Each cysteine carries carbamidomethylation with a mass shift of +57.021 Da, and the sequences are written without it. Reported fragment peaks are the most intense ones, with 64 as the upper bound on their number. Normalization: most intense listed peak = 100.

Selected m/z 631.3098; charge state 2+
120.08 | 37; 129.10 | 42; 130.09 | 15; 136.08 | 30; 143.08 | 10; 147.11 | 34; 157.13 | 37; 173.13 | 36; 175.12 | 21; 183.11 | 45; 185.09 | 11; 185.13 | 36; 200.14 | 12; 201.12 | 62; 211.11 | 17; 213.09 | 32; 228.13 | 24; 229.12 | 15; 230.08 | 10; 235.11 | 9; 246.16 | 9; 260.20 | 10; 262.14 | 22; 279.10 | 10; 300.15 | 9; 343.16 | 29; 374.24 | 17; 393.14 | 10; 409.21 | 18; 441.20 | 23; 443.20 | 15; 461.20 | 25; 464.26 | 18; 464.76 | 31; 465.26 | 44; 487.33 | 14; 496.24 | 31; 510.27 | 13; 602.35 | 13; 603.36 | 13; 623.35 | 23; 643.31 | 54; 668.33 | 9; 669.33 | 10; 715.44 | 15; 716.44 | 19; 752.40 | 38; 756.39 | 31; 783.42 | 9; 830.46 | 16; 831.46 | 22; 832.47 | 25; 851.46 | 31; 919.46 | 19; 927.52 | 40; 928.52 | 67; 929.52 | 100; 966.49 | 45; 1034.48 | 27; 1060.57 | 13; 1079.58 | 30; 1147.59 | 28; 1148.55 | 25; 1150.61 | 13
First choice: LNDYIFSFDK
Confidence: 99%
Mods: none; Error: +1.9 ppm; Share of listed intensity explained: 28%; Bond coverage: 8 of 9; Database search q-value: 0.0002; Protein's organism: Homo sapiens; Precursor neutral mass: 1260.605 Da; Stretches of unproven order: L1-N2
Assigned peaks:
  147.11 y1
  262.14 y2
  409.21 y3
  496.24 y4
  643.31 y5
  756.39 y6
  919.46 y7
  1034.48 y8
  228.13 b2
  343.16 b3
  129.10 y1-H2O
  130.09 y1-NH3
  211.11 b2-NH3
  200.14 a2
  393.14 int. NDY
  120.08 imm F
  136.08 imm Y

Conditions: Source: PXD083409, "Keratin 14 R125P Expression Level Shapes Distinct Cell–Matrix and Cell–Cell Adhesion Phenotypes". Sample origin: Homo sapiens. Sample conditions: material: integrin adhesion complexes from keratinocytes; time: 72 h culture; extract: DTBP-crosslinked integrin adhesion complex isolation, in-gel trypsin digestion. Digestion of the proteins employed trypsin. Source instrument: Q Exactive HF.